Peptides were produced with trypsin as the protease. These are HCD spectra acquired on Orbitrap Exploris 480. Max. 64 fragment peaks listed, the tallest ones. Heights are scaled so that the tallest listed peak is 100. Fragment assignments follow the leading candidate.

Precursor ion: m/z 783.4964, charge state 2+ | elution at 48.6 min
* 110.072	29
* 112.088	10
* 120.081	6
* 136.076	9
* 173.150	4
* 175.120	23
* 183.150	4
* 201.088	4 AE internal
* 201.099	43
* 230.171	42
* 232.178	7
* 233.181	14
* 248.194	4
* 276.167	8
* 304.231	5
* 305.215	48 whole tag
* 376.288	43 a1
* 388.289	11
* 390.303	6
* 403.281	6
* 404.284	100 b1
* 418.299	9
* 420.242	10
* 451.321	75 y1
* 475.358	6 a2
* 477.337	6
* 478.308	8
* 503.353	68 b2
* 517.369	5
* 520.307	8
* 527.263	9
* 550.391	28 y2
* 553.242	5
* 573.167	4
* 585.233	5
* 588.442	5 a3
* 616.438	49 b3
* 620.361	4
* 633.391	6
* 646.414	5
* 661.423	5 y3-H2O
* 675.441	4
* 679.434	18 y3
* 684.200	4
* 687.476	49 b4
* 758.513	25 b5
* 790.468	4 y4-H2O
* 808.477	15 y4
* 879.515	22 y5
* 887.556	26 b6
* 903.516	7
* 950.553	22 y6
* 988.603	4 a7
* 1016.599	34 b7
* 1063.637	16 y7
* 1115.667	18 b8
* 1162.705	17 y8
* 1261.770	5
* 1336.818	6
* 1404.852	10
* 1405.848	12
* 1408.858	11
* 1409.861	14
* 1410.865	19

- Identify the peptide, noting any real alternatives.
  (tmtpro)-VVLAAEEVK(tmtpro) [99%]

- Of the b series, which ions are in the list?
  b1, b2, b3, b4, b5, b6, b7 and b8.